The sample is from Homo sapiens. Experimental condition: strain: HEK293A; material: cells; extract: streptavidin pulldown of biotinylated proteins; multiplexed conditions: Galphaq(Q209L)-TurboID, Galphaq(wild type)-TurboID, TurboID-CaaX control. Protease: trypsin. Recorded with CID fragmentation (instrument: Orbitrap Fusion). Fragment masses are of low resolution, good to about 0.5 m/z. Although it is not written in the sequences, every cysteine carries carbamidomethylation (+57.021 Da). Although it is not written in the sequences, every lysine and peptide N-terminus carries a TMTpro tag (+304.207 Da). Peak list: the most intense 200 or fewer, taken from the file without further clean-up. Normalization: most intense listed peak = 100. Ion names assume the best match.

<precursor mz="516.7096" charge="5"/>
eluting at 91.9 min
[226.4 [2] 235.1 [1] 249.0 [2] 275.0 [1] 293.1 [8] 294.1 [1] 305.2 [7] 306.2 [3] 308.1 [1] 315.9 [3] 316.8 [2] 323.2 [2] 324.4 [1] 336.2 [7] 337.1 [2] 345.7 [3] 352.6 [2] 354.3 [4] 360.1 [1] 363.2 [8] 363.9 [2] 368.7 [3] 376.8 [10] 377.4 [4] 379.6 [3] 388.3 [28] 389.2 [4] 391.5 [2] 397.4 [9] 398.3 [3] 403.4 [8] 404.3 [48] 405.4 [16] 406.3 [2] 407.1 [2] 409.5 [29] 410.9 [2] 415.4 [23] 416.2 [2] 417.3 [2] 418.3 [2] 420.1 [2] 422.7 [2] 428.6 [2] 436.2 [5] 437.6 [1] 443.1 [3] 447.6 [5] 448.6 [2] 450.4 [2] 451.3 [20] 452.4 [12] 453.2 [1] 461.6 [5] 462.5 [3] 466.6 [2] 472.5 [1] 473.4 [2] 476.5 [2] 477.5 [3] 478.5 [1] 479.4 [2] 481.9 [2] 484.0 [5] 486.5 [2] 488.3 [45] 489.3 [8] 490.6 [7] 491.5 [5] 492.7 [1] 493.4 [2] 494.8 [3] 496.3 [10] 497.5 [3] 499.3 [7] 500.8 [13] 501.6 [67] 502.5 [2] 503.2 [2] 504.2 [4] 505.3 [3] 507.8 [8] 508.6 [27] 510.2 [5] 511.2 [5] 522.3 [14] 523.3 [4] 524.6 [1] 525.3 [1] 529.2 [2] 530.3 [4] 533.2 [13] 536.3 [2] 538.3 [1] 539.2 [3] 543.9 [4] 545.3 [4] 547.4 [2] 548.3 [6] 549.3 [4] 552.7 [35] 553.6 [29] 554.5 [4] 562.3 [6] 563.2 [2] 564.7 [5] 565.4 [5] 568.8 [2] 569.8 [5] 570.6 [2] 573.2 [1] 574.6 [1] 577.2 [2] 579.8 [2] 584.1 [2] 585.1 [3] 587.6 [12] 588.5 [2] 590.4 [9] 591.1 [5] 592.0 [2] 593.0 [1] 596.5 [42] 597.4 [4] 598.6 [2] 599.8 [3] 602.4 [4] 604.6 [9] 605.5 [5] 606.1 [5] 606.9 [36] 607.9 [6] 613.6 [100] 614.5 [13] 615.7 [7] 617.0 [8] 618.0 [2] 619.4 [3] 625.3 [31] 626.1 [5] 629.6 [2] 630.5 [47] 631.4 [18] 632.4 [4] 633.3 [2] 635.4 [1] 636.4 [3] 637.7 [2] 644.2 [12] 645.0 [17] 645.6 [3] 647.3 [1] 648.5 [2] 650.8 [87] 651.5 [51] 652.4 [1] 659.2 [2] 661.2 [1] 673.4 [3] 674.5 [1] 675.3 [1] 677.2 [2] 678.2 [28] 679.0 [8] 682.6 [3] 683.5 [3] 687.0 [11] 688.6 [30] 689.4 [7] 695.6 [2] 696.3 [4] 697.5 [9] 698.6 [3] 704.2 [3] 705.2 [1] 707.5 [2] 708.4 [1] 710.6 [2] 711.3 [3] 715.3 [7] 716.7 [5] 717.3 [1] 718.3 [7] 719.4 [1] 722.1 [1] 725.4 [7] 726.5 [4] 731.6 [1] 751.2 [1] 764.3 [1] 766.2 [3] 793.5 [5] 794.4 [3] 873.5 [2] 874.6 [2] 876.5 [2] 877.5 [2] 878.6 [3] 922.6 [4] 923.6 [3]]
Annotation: 397.4 (b4^2+); 404.3 (b1); 405.4 (b1 13C); 409.5 (y8^3+); 451.3 (y1); 496.3 (y6^2+); 522.3 (y2); 523.3 (y2 13C); 596.5 (y10^3+); 613.6 (y8^2+); 625.3 (b10^3+); 630.5 (b3); 631.4 (b3 13C); 650.8 (y11^3+); 678.2 (b6^2+); 687.0 (b12^3+); 688.6 (y12^3+); 707.5 (y4); 922.6 (b5); 923.6 (b5 13C)
Candidate peptides:
  VIIYEKPHFHGQAK	99%
Modifications: only the fixed ones | Molecular formula: C103[13C]21H194N24[15N]6O28 | Monoisotopic mass: 2578.5205 Da | Error: -3.5 ppm | Intensity explained: 36% | Bonds covered: 10 of 13 | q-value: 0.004 | Protein's organism: Homo sapiens | Measured neutral mass: 2578.512 Da | Residues whose order the peaks leave open: P7-H8, F9-H10, G11-Q12